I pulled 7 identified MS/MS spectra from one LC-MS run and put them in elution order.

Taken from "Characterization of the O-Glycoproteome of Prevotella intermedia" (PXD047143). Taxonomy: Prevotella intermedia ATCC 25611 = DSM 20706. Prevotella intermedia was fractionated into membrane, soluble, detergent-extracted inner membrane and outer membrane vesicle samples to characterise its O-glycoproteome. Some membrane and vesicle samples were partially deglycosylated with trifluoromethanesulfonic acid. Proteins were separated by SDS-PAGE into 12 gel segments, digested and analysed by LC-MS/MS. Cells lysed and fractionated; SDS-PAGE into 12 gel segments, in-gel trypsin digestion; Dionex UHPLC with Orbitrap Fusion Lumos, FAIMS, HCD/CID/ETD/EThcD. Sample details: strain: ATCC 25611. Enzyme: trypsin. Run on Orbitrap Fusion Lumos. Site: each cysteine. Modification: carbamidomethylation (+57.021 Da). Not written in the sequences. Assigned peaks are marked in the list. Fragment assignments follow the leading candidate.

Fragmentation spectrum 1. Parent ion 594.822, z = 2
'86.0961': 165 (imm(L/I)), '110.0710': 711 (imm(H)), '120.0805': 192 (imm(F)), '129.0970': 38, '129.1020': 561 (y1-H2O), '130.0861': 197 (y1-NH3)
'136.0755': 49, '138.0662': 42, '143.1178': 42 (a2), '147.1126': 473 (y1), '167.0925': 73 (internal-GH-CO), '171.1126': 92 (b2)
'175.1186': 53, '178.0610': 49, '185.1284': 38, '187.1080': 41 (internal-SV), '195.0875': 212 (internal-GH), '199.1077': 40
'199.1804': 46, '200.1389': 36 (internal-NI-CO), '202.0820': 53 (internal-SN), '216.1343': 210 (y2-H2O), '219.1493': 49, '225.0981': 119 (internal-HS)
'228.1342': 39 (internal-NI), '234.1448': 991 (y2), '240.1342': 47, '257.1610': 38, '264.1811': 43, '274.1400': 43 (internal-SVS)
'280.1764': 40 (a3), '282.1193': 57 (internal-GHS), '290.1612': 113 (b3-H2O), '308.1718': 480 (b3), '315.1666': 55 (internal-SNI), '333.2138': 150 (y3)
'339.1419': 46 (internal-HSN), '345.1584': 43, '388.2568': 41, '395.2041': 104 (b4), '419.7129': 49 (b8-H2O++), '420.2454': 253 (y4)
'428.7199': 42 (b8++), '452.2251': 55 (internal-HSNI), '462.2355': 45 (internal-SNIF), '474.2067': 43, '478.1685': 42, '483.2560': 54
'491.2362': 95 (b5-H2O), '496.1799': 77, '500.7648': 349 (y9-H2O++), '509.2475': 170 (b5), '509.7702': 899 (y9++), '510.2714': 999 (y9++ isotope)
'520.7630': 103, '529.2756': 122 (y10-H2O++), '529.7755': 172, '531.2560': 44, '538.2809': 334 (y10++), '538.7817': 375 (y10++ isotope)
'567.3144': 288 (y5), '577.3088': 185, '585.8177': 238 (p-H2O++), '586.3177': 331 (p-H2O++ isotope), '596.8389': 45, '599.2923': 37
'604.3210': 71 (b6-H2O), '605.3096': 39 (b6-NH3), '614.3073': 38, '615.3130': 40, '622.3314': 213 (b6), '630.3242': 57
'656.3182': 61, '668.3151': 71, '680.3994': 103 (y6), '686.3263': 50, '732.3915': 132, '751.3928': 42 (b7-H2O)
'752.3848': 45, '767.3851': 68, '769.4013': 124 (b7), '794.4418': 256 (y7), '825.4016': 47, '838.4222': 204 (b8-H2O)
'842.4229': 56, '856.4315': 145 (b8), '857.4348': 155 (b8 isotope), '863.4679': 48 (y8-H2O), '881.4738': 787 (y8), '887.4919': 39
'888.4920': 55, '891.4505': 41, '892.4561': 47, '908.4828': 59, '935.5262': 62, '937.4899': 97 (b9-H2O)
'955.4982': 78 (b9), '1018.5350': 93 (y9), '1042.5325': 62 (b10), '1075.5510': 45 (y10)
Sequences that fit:
1. LGHSNIFSVSK: firm
Modifications: none; Elemental formula: C53H85N15O16; Theoretical neutral mass: 1187.6299 Da; Intensity explained: 84%

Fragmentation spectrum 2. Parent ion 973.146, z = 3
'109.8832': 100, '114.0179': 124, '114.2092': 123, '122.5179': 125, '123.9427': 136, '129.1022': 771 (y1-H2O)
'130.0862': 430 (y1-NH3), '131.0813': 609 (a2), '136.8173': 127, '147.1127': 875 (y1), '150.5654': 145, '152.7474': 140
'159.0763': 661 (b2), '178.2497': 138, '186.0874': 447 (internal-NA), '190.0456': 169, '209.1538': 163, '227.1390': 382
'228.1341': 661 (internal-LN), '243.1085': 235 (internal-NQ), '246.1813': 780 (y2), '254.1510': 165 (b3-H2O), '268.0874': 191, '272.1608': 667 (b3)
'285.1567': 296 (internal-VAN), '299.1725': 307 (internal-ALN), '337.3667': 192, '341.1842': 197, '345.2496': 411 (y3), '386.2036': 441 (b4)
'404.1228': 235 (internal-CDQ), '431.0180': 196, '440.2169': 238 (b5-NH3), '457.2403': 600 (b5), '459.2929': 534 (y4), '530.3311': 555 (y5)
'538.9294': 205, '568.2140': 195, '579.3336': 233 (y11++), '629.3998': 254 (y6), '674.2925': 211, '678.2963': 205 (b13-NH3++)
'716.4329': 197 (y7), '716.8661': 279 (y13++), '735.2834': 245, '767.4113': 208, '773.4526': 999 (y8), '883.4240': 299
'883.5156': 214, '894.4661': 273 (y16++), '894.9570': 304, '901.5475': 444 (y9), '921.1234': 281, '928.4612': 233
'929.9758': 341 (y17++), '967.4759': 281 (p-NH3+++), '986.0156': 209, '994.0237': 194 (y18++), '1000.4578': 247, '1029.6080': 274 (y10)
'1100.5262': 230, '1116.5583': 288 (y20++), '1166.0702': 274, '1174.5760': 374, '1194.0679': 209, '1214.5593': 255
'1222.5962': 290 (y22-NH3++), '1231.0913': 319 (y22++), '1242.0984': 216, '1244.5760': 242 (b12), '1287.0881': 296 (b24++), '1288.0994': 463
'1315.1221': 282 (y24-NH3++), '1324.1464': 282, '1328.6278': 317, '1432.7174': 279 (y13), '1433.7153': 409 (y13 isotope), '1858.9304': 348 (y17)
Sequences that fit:
1. SALNANDMNKANQLCDQQKGSVANVVK: firm
Modifications: only the fixed ones; Elemental formula: C118H201N39O43S2; Theoretical neutral mass: 2916.4182 Da; Intensity explained: 67%

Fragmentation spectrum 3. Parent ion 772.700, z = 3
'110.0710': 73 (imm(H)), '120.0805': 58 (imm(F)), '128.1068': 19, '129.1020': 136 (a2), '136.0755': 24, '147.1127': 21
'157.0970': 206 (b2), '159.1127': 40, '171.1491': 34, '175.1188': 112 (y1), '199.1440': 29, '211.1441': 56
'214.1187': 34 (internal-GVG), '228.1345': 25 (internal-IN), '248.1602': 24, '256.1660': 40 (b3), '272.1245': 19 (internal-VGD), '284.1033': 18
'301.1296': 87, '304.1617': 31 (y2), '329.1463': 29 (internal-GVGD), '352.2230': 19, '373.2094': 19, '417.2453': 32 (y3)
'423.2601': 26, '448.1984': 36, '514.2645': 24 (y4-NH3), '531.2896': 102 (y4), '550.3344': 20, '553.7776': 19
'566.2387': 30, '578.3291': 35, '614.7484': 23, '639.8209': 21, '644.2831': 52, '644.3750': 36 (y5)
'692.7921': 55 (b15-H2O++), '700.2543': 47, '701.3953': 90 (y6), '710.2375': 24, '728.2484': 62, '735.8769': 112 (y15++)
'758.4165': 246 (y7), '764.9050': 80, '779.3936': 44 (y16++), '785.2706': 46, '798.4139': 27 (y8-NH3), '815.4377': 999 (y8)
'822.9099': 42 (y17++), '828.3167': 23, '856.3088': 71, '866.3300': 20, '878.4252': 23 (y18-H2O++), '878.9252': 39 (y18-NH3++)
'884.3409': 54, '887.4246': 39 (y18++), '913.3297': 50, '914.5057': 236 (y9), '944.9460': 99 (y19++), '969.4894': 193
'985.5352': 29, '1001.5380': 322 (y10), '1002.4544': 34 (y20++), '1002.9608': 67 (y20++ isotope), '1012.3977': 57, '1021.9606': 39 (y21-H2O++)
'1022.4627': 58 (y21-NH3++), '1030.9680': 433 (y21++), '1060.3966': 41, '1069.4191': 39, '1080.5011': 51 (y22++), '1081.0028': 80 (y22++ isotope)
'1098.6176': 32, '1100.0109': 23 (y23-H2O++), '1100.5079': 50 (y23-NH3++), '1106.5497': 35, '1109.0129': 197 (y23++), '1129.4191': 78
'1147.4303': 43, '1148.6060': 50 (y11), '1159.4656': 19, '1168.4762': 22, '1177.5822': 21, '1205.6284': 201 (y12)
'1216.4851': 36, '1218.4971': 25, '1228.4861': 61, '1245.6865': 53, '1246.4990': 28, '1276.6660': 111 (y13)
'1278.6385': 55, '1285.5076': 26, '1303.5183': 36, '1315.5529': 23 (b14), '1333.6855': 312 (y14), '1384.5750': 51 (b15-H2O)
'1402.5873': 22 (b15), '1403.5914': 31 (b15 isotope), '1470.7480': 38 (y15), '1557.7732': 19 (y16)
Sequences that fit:
1. VGVGDDESSHGAGFSVGGGINLER: firm
Modifications: none; Elemental formula: C96H150N30O37; Theoretical neutral mass: 2315.0778 Da; Intensity explained: 72%

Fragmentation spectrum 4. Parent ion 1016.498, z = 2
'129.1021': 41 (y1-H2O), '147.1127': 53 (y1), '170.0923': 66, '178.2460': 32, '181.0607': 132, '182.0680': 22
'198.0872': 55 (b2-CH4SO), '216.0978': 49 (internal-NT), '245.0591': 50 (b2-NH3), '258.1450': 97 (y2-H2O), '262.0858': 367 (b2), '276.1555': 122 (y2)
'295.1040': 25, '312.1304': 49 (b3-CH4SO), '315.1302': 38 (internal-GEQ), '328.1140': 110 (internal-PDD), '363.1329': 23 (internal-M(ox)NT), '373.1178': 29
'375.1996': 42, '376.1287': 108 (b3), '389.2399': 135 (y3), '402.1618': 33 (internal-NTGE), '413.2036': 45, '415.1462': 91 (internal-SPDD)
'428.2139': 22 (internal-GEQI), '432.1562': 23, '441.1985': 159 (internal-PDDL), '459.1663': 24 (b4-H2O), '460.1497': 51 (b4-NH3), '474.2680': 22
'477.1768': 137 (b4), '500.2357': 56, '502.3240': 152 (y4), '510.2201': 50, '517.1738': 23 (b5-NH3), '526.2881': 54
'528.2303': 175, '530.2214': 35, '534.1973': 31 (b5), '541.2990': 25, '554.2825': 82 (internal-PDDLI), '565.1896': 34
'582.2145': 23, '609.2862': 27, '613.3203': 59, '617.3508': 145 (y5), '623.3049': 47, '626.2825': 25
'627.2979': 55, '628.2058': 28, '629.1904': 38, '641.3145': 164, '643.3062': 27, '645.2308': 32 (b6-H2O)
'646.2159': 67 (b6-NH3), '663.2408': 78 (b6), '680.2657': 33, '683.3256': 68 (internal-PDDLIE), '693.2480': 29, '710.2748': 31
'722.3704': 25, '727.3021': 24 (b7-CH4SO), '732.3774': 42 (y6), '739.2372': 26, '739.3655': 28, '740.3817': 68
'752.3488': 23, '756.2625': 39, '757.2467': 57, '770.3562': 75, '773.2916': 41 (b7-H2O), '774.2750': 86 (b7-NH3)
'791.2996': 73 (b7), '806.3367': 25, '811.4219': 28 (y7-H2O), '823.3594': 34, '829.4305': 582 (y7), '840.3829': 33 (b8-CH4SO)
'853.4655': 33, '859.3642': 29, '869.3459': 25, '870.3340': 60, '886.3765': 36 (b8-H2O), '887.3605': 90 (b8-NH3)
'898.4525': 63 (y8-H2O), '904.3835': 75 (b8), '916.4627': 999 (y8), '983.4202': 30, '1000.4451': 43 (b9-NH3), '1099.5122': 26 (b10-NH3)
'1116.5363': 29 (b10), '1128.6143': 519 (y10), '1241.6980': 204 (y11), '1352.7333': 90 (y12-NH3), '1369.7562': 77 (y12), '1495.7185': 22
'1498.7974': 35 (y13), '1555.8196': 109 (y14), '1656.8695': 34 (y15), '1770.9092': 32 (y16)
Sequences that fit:
1. NM(ox)NTGEQILVSPDDLIEK: firm
Modifications: oxidation on M2; Elemental formula: C85H142N22O33S; Theoretical neutral mass: 2030.9830 Da; Intensity explained: 74%

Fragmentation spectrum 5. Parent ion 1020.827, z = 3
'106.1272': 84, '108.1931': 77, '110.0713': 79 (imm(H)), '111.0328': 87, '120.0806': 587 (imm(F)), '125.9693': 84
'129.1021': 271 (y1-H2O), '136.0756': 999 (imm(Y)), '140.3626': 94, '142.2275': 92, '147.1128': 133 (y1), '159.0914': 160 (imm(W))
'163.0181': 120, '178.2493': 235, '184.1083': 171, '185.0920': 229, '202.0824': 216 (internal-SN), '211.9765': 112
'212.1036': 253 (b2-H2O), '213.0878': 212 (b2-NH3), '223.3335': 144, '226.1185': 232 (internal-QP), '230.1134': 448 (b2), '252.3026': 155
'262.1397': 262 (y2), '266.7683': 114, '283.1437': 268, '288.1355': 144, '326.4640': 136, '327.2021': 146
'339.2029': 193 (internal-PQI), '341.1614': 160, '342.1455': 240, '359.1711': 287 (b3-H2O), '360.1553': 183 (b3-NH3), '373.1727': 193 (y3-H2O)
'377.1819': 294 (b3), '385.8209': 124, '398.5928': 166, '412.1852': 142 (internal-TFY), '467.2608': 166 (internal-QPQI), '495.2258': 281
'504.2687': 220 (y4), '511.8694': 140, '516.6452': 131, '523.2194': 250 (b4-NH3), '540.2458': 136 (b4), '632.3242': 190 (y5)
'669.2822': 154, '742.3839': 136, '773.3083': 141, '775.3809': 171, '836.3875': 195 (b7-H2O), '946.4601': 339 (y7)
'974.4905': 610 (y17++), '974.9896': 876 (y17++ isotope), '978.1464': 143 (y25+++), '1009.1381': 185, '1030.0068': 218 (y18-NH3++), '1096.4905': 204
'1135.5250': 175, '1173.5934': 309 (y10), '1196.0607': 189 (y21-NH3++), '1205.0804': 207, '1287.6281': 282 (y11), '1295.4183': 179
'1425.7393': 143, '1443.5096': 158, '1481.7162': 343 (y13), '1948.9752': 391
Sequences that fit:
1. QTFYLSNMQPQIQGHNGGIWQQLEDK: good
Modifications: none; Elemental formula: C135H202N38O42S; Theoretical neutral mass: 3059.4560 Da; Intensity explained: 62%

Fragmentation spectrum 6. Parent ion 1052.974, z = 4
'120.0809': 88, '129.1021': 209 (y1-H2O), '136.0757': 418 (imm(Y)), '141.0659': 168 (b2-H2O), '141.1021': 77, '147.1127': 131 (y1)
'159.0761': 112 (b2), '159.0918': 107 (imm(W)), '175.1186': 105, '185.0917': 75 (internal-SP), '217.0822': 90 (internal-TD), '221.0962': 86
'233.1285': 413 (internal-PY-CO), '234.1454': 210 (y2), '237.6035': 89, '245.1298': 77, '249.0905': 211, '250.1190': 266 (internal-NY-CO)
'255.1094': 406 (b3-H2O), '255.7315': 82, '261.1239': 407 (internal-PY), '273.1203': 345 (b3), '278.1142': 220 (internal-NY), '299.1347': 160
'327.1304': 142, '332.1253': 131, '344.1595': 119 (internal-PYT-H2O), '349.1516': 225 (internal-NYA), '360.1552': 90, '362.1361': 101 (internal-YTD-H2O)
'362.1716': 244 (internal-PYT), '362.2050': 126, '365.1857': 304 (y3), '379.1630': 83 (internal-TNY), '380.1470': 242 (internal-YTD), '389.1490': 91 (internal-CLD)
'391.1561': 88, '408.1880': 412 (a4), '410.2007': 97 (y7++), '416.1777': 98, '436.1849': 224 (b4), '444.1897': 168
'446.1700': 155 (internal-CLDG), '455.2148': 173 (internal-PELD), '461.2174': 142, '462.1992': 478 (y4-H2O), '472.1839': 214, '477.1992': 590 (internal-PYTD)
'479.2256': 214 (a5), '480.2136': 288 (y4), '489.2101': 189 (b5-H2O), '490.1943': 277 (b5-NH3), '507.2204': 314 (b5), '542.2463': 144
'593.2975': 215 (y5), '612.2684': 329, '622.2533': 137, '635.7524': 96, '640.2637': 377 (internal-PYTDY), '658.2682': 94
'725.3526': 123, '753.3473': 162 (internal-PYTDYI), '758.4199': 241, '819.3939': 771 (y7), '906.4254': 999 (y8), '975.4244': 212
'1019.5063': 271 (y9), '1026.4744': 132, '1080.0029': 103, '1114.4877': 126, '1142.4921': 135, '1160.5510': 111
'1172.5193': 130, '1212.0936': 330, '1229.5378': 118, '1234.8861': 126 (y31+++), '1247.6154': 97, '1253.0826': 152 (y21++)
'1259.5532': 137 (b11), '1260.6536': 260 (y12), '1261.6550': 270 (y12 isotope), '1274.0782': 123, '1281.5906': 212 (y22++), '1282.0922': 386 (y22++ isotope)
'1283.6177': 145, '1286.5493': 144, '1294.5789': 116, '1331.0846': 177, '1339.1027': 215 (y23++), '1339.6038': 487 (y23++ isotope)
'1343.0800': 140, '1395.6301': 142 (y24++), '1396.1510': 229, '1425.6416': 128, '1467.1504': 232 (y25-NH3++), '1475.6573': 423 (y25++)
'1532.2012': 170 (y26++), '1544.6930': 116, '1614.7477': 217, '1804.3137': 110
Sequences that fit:
1. GTNYAPYTDYICLDGWQYYHNHTDAGLISPELDMSK: firm
Modifications: only the fixed ones; Elemental formula: C188H266N46O61S2; Theoretical neutral mass: 4207.8568 Da; Intensity explained: 69%

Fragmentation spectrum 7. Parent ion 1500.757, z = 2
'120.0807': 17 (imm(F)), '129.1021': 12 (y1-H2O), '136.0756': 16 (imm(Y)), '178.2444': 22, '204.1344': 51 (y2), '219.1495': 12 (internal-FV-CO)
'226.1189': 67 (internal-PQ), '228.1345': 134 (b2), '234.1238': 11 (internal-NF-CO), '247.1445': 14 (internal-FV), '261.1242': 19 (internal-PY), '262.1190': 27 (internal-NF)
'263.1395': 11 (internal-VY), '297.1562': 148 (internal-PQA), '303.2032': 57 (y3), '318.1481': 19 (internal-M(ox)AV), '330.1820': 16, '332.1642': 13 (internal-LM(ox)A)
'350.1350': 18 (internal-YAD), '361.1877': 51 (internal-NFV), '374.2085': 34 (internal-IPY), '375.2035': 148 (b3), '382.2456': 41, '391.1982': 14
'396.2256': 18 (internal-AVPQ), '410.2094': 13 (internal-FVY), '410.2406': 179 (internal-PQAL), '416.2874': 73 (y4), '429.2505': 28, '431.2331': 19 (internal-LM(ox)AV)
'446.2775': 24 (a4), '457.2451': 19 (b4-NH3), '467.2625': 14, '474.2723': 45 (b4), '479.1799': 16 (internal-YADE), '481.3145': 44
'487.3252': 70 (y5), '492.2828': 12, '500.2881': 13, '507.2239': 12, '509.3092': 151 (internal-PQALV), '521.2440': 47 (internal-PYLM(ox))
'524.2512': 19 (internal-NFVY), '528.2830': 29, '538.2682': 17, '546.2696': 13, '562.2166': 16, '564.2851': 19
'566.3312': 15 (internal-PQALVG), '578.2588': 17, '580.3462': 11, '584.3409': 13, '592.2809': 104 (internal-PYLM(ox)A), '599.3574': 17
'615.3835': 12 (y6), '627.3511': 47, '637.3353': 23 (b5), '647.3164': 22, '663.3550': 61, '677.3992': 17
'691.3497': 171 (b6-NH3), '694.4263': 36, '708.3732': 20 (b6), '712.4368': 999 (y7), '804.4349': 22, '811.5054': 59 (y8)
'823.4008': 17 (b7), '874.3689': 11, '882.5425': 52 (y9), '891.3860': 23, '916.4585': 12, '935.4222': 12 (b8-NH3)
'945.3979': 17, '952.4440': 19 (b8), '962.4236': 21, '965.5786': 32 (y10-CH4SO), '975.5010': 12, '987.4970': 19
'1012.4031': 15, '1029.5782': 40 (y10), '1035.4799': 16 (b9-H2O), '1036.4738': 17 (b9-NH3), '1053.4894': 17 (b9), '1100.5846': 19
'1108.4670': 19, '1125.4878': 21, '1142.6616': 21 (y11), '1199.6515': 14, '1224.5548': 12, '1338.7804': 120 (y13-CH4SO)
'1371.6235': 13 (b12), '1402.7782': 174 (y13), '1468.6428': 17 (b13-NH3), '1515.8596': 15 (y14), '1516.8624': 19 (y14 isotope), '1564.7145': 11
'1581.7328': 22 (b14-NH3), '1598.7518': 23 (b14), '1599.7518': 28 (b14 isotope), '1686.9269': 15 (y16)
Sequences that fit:
1. LNFVYADETFNGNIPYLM(ox)AVPQALVGK: firm
Modifications: oxidation on M18; Elemental formula: C139H210N32O40S; Theoretical neutral mass: 2999.5103 Da; Intensity explained: 82%